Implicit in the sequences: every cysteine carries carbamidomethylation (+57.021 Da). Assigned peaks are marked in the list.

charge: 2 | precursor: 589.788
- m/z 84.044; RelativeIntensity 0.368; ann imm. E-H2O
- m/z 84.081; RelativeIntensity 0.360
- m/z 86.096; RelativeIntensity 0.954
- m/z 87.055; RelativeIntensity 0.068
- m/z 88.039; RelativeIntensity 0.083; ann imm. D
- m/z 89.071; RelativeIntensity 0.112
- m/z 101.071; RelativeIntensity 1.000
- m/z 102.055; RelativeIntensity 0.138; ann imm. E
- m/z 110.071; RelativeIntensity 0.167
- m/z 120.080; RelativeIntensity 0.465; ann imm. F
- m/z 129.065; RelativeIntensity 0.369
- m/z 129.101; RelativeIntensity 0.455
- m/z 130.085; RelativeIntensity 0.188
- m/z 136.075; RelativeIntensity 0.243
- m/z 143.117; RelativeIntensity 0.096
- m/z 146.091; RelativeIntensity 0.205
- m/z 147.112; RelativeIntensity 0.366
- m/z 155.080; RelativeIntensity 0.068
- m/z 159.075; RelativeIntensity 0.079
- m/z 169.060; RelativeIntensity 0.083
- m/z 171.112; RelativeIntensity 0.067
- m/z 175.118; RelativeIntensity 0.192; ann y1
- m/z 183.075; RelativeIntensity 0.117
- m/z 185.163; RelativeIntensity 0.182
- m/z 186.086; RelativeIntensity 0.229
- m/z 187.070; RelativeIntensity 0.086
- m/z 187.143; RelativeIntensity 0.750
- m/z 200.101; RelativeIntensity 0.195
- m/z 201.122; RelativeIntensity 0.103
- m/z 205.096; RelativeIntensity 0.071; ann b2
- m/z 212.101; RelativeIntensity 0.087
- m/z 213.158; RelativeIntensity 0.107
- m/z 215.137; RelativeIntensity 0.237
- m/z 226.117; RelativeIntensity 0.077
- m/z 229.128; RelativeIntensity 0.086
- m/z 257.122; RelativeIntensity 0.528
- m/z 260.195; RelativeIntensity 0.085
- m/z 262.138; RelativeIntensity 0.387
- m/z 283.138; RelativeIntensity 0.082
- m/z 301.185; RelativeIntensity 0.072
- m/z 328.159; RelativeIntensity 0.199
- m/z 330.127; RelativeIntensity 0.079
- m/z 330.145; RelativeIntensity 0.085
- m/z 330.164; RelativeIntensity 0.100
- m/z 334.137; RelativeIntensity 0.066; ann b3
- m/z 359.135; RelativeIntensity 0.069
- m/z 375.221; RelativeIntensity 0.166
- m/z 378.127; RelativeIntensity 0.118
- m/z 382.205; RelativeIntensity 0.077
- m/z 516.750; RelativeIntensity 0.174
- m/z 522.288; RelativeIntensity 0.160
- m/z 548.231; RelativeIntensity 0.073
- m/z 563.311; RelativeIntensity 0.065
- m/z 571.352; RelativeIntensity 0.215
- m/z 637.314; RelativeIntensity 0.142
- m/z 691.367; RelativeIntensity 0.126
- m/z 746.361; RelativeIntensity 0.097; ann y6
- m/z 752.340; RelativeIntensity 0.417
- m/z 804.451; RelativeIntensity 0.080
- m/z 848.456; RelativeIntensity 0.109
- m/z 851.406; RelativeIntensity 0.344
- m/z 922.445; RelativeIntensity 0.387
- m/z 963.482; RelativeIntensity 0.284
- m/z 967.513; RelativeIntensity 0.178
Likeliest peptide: FGEVEDVEVR, weak, 60% / other, weak, 40%
Measured neutral mass: 1177.561 Da

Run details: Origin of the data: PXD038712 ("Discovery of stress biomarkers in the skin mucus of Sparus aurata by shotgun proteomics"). Biological source: Sparus aurata. Experimental condition: material: skin mucus; treatment: repeated net-handling. Peptides were produced with trypsin as the protease. The peptides were measured on Q Exactive.